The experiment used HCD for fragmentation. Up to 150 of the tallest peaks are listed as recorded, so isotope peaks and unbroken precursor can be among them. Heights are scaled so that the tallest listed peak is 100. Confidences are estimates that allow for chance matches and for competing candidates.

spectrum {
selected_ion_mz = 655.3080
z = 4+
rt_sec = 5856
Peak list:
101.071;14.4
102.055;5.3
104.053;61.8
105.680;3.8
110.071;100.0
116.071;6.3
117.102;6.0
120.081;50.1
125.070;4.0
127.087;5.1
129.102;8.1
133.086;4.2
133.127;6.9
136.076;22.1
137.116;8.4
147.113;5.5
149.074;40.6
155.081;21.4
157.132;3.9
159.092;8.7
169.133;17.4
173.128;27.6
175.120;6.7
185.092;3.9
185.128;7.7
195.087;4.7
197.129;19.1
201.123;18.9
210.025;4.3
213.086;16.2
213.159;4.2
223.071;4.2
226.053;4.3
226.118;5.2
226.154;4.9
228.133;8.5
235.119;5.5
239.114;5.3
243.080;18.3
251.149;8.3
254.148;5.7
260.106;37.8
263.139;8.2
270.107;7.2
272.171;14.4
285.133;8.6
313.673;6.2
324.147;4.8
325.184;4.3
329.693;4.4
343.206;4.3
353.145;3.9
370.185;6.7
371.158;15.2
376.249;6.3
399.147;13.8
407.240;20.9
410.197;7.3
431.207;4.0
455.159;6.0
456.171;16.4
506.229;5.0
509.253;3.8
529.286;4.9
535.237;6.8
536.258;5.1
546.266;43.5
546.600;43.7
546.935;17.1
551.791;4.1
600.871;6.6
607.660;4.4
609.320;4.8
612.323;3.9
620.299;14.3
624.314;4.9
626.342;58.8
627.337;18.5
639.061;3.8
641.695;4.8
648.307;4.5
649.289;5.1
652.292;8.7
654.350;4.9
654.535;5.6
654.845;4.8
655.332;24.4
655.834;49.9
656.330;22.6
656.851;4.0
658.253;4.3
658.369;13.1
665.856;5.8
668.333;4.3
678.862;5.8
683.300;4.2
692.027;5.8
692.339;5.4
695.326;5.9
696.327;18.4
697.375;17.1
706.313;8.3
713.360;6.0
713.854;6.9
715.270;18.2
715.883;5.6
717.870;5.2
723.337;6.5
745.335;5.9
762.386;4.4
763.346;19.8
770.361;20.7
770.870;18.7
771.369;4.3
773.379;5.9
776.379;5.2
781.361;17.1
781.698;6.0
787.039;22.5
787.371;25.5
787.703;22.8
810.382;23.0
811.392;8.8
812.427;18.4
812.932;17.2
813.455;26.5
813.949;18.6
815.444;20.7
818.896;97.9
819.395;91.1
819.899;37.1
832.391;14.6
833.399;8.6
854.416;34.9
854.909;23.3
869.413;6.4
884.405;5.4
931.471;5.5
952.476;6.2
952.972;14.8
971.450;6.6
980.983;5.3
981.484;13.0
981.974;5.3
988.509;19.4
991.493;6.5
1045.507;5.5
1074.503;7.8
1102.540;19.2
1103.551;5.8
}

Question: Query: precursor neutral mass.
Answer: 2617.203 Da; that is (m/z − 1.00728) times 4.

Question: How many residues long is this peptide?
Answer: Number of residues: 25.

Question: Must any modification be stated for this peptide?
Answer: No, none to report.

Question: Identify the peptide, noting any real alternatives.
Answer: MQPDGEGPVAPGGWHNGPHAPWAPR
Confidence in the match: high
Could also be: none in contention

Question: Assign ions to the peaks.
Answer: 101.071 = Q immonium, 102.055 = E immonium, 104.053 = M immonium, 110.071 = H immonium, 127.087 = int GP-CO, 155.081 = int GP, 159.092 = W immonium, 169.133 = int PV-CO, 175.120 = y1, 185.092 = int PD-CO, 197.129 = int PV, 213.086 = int PD, 226.118 = int QP, 235.119 = int PH, 243.080 = b2-NH3, 254.148 = int GPV, 260.106 = b2, 270.107 = int PDG, 272.171 = y2, 313.673 = y5++, 324.147 = int WH, 325.184 = int GPVA, 343.206 = y3, 399.147 = int PDGE, 455.159 = b4-NH3, 456.171 = int PDGEG, 529.286 = y4, 535.237 = int PGGWH, 546.266 = y15+++, 546.600 = y15+++ isotope, 546.935 = y15+++ 2nd isotope, 609.320 = y5-NH3, 626.342 = y5, 658.253 = b6, 697.375 = y6, 715.270 = b7, 770.361 = y14++, 770.870 = y14++ isotope, 771.369 = y14++ 2nd isotope, 787.039 = y23+++, 787.371 = y23+++ isotope, 787.703 = y23+++ 2nd isotope, 810.382 = y15-NH3++, 818.896 = y15++, 819.395 = y15++ isotope, 819.899 = y15++ 2nd isotope, 854.416 = y16++, 952.476 = y18++, 980.983 = y19++, 988.509 = y9, 1045.507 = y20++, 1102.540 = y10, 1103.551 = y10 isotope